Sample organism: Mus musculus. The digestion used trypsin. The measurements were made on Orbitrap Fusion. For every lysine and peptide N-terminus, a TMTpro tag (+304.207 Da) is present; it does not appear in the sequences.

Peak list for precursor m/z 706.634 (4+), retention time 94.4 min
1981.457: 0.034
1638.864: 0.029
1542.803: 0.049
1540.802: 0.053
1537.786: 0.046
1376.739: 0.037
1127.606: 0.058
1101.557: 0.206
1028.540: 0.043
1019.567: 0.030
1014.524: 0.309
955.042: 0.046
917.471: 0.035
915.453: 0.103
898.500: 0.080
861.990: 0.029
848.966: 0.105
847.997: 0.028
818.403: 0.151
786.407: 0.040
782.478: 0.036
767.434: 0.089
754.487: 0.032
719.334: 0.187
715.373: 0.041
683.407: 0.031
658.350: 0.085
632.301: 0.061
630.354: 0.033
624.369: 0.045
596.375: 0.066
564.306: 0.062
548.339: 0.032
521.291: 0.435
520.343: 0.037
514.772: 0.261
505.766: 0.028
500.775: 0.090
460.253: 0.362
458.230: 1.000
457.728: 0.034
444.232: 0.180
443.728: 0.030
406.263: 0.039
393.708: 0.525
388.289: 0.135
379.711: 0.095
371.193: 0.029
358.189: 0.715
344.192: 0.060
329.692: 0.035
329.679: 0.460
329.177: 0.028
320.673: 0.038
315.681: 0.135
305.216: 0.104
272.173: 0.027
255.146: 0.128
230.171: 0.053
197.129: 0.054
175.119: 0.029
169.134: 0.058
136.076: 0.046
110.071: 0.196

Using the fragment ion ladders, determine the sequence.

A precursor at m/z 706.634 with charge 4+ means a neutral mass of 2822.507 Da.

y series from the C-terminal end, starting value H2O + H+ (19.018):
y1 175.119: +156.101 = R
y2 272.173: +97.054 = P
y4 460.253: +188.080 = perhaps G + M, or S + T (order unknown)
y6 632.301: +172.048 = perhaps D + G (order unknown)
y7 719.334: +87.033 = S
y8 818.403: +99.069 = V
y9 917.471: +99.068 = V
y10 1014.524: +97.053 = P
y11 1101.557: +87.033 = S
How far from the last y ion to MH+? 1721.96 = a gap (residues unknown)

b ions, from the N-terminus, starting at a proton (1.007):
b1 406.263: +405.256 = T with the terminal +304.21
b2 521.291: +115.028 = D
b3 658.350: +137.059 = H
b4 715.373: +57.023 = G
b5 786.407: +71.034 = A
b6 915.453: +129.046 = E
b7 1028.540: +113.087 = L/I
b8 1127.606: +99.066 = V

Joining the ladders at b 1127.606 and y 1101.557: 595.36 = perhaps K(+304.21) + Y (order unknown)

Reading, N- to C-terminus: TDHGAELV<595.36>SPVVS<172.048><188.080>PR (unresolved stretches are given as masses). Mass does not tell L from I, so L stands for either.

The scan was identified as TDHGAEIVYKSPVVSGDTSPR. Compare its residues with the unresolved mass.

595.36: YK[+304.2071], 595.365 by calculation
172.048: GD, 172.048 by calculation
188.080: TS, 188.080 by calculation
Peptide mass: 2822.506 Da (calculated).

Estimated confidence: very high
Ions assigned: 175.119 [y1+], 272.173 [y2+], 460.253 [y4+], 632.301 [y6+], 719.334 [y7+], 818.403 [y8+], 917.471 [y9+], 1014.524 [y10+], 1101.557 [y11+], 767.434 [y12++], 848.966 [y13++], 898.500 [y14++], 955.042 [y15++], 1019.567 [y16++], 406.263 [b1+], 521.291 [b2+], 658.350 [b3+], 329.679 [b3++], 715.373 [b4+], 358.189 [b4++], 786.407 [b5+], 393.708 [b5++], 915.453 [b6+], 458.230 [b6++], 1028.540 [b7+], 514.772 [b7++], 1127.606 [b8+], 564.306 [b8++], 861.990 [b10++], 255.146 [y2-NH3+], 320.673 [b3-H2O++], 505.766 [b7-H2O++], 630.354 [a3+], 169.134 [internal PV-CO], 197.129 [internal PV], 371.193 [internal GAEI], 520.343 [internal KS], 596.375 [internal YK], 683.407 [internal YKS], 782.478 [internal VYKS], 110.071 [Imm-H], 136.076 [Imm-Y], 305.216 [intact tag]